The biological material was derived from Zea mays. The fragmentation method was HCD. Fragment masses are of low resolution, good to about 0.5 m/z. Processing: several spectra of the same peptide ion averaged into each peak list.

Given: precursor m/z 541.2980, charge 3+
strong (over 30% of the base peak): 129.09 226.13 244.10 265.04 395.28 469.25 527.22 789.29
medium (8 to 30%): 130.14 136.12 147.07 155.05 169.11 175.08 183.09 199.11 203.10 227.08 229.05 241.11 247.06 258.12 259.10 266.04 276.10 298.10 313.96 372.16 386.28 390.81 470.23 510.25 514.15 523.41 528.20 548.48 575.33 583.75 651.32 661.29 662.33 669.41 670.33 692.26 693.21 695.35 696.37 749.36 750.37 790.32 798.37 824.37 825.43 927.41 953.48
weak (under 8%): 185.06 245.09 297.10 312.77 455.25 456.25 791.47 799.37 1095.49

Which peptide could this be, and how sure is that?
KVVEAPAEEEAPKPK [firm, 99%]

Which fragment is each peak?
129.09 y1-H2O+
147.07 y1+
226.13 y2-H2O+
244.10 y2+
312.77 b6++
372.16 y3+
390.81 y7-H2O++
455.25 y8-H2O++
456.25 b4+
469.25 y4+
470.23 y4+ iso1
510.25 b5-NH3+
527.22 b5+
528.20 b5+ iso1
548.48 y10++
583.75 y11++
651.32 y6-H2O+
669.41 y6+
670.33 y6+ iso1
695.35 b7+
696.37 b7+ iso1
798.37 y7+
799.37 y7+ iso1
824.37 b8+
825.43 b8+ iso1
927.41 y8+
953.48 b9+
1095.49 y10+